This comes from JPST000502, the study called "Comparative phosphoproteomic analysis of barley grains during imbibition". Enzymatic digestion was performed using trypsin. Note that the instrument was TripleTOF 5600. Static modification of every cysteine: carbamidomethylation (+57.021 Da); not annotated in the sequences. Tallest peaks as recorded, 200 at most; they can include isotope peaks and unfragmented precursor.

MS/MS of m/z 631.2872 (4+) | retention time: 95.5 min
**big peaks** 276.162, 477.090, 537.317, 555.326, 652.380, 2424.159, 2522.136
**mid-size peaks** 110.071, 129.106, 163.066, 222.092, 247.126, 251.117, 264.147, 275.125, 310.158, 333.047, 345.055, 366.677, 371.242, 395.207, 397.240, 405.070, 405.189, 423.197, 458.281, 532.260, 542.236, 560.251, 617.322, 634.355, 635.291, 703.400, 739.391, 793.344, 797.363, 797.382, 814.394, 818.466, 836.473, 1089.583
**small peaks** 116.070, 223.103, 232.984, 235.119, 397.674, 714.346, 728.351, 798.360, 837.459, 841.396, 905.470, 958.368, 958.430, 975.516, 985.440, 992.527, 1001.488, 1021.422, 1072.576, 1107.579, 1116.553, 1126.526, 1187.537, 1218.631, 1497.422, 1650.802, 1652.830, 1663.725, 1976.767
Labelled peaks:
371.242 y3
458.281 y4
555.326 y5
652.380 y6
836.473 y8
1187.537 y11
814.394 y16^2+
423.197 b4
560.251 b5
728.351 b7
537.317 y5-18
634.355 y6-18
818.466 y8-18
905.470 y9-98
985.440 y9-18
992.527 y10-98
1089.583 y11-98
1001.488 y20-98^2+
405.189 b4-18
797.363 b8-98
395.207 a4
2522.136 p
110.071 H immonium
798.360 b8-98 13C
Proposed peptides:
1. [Acetyl]-AATHHPAS[Phospho]PTGGKPSS[Phospho]PSPPSPVR (0.65)
2. [Acetyl]-AATHHPAS[Phospho]PTGGKPS[Phospho]SPSPPSPVR (0.15)
3. [Acetyl]-AATHHPAS[Phospho]PTGGKPSSPS[Phospho]PPSPVR (0.05)
These differ only in where the modification sits.
Neutral mass: 2521.120 Da